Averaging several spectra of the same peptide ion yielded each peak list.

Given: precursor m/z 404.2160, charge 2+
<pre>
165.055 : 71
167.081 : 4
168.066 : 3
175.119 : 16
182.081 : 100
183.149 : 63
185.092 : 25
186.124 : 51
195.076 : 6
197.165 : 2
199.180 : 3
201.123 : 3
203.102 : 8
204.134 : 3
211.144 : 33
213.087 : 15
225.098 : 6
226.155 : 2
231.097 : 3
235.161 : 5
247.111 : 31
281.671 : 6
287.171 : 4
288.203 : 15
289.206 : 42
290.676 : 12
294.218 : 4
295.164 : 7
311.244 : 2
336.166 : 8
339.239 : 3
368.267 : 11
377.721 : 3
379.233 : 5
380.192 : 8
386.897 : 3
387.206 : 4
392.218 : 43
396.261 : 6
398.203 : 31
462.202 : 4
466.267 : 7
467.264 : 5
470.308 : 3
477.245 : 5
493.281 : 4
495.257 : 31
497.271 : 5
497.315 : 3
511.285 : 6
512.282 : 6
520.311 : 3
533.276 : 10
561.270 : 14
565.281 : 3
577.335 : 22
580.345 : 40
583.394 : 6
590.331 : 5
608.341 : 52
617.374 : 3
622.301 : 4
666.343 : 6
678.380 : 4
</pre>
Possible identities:
1) ETGKPIY: 99%
Molecular formula: C37H58N8O12; Theoretical neutral mass: 806.4174 Da; Protein match: Glycerol kinase (glpK, P0A6F3); Location: 93-99; Species: Escherichia coli
Marked peaks: 182.081 (y1), 295.164 (y2), 392.218 (y3), 520.311 (y4), 577.335 (y5), 678.380 (y6), 231.097 (b2), 213.087 (b2-H2O), 398.203 (b4-H2O), 495.257 (b5-H2O), 608.341 (b6-H2O), 203.102 (a2), 287.171 (int(TGK)), 339.239 (int(KPI)), 396.261 (int(GKPI))

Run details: The sample comes from Escherichia coli. Fragmentation method: HCD.